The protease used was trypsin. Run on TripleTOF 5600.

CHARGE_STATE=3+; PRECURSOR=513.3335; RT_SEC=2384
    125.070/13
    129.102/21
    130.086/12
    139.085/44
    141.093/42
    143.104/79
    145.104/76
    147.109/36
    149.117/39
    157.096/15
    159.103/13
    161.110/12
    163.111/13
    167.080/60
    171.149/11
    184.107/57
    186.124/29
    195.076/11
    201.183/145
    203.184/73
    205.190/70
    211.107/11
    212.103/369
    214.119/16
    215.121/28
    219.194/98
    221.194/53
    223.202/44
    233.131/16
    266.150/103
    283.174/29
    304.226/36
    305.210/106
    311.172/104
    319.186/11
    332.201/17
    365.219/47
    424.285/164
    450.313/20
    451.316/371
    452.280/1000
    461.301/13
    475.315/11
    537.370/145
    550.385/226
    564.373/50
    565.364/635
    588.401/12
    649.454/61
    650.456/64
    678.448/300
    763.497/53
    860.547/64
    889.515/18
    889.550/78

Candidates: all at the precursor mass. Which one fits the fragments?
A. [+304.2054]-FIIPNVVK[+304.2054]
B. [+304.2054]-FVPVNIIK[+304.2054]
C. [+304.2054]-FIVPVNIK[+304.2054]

Chosen: A ([+304.2054]-FIIPNVVK[+304.2054]). b and y ion matches: 9 for A, 2 for B and 5 for C.

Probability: 0.99
Fragment assignments: 184.107 (int PN-28) | 186.124 (int NV-28) | 212.103 (int PN) | 214.119 (int NV) | 305.210 (cleaved tag) | 311.172 (int PNV) | 424.285 (a1) | 451.316 (y1) | 452.280 (b1) | 537.370 (a2) | 550.385 (y2) | 565.364 (b2) | 649.454 (y3) | 650.456 (a3) | 678.448 (b3) | 763.497 (y4) | 860.547 (y5) | 889.550 (b5)